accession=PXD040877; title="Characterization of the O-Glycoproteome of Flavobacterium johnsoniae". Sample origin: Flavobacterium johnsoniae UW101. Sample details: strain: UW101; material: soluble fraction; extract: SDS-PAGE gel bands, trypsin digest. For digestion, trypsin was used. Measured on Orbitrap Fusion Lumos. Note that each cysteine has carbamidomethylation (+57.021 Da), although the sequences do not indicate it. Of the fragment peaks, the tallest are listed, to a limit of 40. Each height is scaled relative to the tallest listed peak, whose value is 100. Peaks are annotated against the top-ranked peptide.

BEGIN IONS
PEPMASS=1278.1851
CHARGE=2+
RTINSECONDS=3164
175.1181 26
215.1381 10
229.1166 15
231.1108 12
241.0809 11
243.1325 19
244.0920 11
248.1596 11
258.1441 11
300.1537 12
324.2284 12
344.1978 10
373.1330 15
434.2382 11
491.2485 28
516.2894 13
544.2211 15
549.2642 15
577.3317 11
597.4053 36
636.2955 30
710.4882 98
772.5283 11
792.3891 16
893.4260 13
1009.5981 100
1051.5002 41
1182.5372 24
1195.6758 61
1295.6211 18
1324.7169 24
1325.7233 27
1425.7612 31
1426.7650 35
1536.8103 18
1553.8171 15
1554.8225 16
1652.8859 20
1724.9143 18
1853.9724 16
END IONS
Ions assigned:
ion	m/z
y1	175.1181
y5	597.4053
y6	710.4882
y9	1009.5981
y10	1195.6758
y11	1324.7169
y12	1425.7612
y13	1553.8171
y14	1652.8859
b4	491.2485
b2-H2O	231.1108
b3-H2O	344.1978
int. TL	215.1381
int. VE	229.1166
int. LE	243.1325
int. VEA	300.1537
int. LPL	324.2284
y11 isotope	1325.7233
y12 isotope	1426.7650
y13 isotope	1554.8225
Peptide call: FTLEIVEAVQTEWPSDLPLIVR 90%
Chemical formula: C119H187N27O35; Monoisotopic mass: 2554.3683 Da; Bonds covered: 10 of 21; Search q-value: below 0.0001; Source protein: NADH:flavin oxidoreductase/NADH oxidase (Fjoh_1165, A5FKS1); Protein positions: 210-231; Stretches of unproven order: F1-E4, I5-A8, P14-D16, P18-V21